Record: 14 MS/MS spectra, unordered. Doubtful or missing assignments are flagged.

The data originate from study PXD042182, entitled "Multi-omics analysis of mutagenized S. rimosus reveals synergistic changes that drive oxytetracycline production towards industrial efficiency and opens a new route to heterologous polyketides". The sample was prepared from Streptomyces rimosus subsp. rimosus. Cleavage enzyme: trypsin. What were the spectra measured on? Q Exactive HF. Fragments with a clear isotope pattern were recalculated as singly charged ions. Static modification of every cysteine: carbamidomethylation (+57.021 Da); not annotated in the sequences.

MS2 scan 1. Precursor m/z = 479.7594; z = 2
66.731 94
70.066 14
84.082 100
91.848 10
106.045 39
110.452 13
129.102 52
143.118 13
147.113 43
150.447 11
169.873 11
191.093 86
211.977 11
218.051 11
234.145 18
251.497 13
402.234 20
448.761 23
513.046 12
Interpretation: no reliable match

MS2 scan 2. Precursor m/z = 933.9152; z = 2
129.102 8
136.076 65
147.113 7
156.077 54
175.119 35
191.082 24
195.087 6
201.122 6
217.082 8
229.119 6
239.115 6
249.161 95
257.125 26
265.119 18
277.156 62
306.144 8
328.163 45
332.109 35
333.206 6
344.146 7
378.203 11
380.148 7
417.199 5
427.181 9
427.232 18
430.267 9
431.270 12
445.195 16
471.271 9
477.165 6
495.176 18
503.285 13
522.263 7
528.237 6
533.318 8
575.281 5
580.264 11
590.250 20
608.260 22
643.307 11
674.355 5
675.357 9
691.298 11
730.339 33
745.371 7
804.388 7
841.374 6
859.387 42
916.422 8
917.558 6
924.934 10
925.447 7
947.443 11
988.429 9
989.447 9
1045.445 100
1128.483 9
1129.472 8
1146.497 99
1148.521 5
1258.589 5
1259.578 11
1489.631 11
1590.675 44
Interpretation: unassigned

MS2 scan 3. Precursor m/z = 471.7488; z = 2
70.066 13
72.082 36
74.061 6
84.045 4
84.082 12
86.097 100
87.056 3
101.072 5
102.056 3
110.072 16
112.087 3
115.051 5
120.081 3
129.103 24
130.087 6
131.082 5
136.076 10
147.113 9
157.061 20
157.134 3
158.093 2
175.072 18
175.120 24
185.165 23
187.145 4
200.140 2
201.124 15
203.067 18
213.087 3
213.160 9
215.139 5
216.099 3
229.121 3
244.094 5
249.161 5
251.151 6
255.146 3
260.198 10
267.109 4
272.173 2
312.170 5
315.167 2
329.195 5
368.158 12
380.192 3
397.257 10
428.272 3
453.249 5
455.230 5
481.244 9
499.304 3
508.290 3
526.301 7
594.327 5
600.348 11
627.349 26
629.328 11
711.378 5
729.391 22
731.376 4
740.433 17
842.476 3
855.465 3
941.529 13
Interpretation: unidentified

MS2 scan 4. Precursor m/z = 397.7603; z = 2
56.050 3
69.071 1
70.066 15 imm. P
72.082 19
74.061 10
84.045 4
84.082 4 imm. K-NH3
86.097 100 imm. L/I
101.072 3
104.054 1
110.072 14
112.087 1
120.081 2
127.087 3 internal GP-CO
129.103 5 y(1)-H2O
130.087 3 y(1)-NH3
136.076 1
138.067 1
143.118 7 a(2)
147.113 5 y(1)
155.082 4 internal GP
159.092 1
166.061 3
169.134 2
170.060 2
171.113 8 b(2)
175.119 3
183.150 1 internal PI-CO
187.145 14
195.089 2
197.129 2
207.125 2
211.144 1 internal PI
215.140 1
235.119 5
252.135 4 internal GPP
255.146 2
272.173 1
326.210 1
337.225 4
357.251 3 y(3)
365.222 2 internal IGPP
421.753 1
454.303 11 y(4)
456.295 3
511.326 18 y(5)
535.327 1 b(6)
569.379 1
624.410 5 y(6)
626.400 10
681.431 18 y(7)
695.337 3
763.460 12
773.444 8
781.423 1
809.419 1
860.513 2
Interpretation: LGIGPPIK
Probability: 98%
Bond coverage: 7 of 7 | Protein: Threonine--tRNA ligase (thrS1, A0ABY3ZA50) | Stretches of unproven order: none

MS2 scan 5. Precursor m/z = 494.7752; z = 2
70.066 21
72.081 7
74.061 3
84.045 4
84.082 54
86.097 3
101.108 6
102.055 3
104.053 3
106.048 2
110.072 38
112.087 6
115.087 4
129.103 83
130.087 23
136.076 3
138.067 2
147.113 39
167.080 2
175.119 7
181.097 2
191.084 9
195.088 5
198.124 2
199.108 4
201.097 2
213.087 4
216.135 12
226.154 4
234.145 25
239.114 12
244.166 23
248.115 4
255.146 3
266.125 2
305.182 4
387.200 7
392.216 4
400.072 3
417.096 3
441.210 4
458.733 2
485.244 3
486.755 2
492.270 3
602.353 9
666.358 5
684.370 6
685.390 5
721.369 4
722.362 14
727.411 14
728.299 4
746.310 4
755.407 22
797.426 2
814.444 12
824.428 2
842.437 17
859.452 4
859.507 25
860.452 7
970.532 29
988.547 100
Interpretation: no peptide assigned

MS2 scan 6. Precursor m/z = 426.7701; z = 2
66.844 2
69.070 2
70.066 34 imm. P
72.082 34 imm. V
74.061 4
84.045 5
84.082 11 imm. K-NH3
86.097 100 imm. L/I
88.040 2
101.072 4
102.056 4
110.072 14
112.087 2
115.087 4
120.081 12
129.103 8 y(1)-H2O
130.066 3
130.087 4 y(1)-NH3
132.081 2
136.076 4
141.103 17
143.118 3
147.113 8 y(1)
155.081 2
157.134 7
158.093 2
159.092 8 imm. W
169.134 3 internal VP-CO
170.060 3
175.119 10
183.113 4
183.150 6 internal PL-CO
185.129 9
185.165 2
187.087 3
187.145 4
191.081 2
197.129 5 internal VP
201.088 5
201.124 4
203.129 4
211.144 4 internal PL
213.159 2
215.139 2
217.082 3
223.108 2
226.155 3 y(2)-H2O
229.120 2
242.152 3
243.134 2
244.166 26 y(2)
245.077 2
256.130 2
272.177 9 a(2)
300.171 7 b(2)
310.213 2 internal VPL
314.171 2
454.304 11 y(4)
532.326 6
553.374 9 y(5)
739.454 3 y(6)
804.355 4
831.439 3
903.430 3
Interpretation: IWVPLPK
Probability: 85%
Runners-up: anything else, 15%
Bond coverage: 5 of 6 | Protein: Enhanced serine sensitivity protein SseB (SRIMR7_11900, A0ABY3YY25) | Stretches of unproven order: P4-L5

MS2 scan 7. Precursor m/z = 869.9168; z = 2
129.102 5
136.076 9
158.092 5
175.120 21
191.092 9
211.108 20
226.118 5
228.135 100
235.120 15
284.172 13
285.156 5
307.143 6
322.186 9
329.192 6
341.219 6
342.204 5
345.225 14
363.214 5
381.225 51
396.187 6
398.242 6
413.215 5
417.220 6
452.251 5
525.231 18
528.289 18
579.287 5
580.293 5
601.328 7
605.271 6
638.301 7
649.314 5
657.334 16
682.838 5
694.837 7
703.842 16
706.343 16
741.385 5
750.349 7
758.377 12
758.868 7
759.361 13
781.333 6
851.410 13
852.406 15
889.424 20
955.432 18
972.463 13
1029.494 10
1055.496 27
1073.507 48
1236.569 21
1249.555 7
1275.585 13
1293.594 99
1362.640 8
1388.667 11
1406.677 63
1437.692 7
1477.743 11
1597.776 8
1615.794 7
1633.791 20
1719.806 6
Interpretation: none found

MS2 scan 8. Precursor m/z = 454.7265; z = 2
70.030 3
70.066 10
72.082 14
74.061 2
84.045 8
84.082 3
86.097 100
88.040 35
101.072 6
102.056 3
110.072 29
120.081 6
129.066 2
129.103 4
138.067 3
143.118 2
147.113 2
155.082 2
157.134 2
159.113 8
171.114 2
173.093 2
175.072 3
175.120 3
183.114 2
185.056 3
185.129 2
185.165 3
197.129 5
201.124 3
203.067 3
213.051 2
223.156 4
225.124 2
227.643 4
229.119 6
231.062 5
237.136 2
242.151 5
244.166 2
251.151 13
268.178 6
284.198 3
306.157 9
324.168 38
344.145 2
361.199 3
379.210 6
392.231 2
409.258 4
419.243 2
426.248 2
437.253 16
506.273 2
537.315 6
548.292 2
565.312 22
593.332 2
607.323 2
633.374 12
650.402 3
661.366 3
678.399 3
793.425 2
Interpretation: unknown

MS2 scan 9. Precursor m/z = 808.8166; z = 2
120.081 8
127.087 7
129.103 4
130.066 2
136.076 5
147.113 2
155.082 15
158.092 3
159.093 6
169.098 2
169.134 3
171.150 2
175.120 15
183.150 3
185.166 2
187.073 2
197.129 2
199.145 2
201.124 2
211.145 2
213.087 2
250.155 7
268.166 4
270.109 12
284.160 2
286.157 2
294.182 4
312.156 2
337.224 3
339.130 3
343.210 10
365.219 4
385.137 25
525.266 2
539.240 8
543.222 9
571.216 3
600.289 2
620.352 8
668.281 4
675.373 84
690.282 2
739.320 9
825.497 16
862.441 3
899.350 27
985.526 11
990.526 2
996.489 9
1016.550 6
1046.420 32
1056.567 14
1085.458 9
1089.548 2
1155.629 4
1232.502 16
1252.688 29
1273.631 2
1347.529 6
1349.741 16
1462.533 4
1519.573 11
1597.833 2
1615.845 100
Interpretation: unknown

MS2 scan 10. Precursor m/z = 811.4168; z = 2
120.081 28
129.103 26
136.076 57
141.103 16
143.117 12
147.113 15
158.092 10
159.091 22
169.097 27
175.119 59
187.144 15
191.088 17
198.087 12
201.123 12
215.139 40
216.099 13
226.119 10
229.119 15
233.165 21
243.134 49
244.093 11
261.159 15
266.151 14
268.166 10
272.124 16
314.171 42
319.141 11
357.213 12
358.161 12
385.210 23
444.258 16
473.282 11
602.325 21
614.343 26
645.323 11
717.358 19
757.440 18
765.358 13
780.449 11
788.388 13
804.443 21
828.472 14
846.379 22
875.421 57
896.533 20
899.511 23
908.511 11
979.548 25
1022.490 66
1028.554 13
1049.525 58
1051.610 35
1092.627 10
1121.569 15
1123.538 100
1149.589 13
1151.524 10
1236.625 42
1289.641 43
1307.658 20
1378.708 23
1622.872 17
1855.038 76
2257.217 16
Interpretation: unknown

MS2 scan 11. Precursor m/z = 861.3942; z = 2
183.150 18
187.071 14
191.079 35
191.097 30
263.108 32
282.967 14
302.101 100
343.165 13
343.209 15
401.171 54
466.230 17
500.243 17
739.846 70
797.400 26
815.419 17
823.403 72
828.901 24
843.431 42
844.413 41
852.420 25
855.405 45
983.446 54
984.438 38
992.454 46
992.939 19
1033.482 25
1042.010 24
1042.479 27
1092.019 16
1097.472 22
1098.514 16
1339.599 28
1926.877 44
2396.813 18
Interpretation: no reliable match

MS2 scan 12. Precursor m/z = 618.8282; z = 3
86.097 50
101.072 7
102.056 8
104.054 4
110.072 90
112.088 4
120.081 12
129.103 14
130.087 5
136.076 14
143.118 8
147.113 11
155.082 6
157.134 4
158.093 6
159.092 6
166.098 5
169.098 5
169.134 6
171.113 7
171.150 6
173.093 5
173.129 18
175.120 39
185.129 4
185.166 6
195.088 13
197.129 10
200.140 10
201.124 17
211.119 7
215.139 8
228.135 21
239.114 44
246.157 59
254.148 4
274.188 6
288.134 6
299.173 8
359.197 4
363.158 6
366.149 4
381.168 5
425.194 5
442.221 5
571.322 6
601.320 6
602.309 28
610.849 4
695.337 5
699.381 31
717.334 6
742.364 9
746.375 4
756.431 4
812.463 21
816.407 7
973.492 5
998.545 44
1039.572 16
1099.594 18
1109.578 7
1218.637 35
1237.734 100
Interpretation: unknown

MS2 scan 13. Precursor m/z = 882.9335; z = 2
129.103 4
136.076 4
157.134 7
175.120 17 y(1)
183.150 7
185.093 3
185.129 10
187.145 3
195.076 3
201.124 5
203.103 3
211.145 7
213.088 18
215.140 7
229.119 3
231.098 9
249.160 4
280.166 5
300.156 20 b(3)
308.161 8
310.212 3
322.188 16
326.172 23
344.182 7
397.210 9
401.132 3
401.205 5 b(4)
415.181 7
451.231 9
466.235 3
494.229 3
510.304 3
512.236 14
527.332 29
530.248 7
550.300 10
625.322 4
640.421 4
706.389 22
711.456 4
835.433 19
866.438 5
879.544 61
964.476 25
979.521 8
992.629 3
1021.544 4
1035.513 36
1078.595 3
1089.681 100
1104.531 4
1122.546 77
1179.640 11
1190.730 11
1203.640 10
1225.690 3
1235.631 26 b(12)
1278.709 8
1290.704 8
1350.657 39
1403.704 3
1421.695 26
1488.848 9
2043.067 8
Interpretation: AVETGAQDHRAVEPER
Probability: 35%
Runners-up: anything else, 65%

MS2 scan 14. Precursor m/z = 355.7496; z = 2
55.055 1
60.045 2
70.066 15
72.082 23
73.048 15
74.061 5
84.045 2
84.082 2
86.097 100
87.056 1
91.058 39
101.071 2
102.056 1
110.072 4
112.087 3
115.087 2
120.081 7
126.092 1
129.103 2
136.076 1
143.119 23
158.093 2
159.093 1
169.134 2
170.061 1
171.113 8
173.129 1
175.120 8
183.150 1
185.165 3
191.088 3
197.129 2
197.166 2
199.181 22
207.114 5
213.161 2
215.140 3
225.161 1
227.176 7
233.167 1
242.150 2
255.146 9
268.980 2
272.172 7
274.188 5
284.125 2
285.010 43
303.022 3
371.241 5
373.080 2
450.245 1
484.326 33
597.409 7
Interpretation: no confident match